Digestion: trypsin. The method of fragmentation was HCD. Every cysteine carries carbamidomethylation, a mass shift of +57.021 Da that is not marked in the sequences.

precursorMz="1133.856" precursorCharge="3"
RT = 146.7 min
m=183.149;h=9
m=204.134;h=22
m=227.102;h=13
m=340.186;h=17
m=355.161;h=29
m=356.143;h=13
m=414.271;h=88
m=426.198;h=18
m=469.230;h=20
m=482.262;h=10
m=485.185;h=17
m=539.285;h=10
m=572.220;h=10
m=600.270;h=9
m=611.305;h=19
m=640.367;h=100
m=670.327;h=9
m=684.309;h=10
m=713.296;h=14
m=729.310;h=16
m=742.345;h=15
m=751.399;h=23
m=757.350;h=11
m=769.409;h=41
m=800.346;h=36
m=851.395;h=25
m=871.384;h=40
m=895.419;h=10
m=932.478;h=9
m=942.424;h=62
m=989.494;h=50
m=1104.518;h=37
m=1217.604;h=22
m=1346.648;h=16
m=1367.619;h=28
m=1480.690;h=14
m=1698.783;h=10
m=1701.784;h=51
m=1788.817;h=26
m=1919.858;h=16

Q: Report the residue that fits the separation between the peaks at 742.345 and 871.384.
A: A difference of 129.039 is observed; it matches glutamate (E), residue mass 129.043.

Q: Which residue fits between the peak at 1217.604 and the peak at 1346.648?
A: Observed difference: 129.044. Matching residue: glutamate (E). Residue mass: 129.043.

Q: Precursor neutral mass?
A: 3398.546 Da, i.e. (m/z − 1.00728) × 3.

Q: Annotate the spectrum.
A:
204.134: y2 +GK
414.271: y4 +PL
640.367: y6 +PE
769.409: y7 +E
932.478: y8 +Y
989.494: y9 +G
1104.518: y10 +D
1217.604: y11 +L
1346.648: y12 +E
1701.784: y15 +PEE
851.395: y15++
1788.817: y16 +S
1919.858: y17 +M
482.262: b5
611.305: b6 +E
742.345: b7 +M
871.384: b8 +E
942.424: b9 +A
1367.619: b14
1480.690: b15 +I
1698.783: b17 +MS
751.399: y7-H2O
227.102: int PE
340.186: int PLE
355.161: int PAAD
356.143: int PEE
426.198: int PAADA
469.230: int PLEE
485.185: int PEEE
539.285: int PAADAI
600.270: int PLEEM
713.296: int PEEELD
729.310: int PLEEME

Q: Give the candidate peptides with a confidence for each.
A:
- AAPLEEMEAPAADAIMSPEEELDGYEPEPLGK	high, 99%